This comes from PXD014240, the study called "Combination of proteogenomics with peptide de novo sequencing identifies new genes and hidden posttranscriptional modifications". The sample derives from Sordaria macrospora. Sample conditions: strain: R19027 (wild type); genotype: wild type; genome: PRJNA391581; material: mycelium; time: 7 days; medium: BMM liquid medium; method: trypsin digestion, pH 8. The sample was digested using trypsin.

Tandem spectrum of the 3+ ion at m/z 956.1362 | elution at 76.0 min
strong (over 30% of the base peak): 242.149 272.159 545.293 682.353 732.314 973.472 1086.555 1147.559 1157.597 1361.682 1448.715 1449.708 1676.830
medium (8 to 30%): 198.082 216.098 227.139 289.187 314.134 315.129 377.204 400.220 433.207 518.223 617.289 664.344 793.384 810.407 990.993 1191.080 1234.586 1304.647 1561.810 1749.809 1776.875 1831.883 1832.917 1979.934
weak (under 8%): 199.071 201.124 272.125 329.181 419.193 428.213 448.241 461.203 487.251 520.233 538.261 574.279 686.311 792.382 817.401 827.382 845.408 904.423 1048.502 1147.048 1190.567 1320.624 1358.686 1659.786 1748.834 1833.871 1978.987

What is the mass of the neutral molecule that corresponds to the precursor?
It comes to 2865.387 Da, via (m/z − 1.00728) × 3.

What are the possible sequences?
SALQSSPTDFGVDISGFALYQHPATEK
Est. probability: 0.99
Other possibilities: none

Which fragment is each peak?
201.124: int(IS), 216.098: int(QS), 242.149: int(LQ), 272.125: int(SSP), 272.159: b3, 314.134: int(PTD), 329.181: int(LQS), 377.204: y3, 400.220: b4, 419.193: int(DFGV), 448.241: y4, 461.203: int(PTDF), 487.251: b5, 518.223: int(PTDFG), 545.293: y5, 574.279: b6, 617.289: int(PTDFGV), 664.344: y6-H2O, 682.353: y6, 793.384: y7-NH3, 810.407: y7, 973.472: y8, 1086.555: y9, 1147.048: y21²⁺, 1157.597: y10, 1190.567: b12, 1304.647: y11, 1361.682: y12, 1448.715: y13, 1449.708: y13 iso1, 1561.810: y14, 1659.786: y15-NH3, 1676.830: y15, 1832.917: y17

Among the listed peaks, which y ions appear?
y3, y4, y5, y6, y7, y8, y9, y10, y11, y12, y13, y14, y15, y17 and y21.

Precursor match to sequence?
Calculated m/z: 956.1346; error: +1.6 ppm.

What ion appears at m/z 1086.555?
At m/z 1086.555 the ion is y9, which denotes the last 9 residues (LYQHPATEK), charge 1+.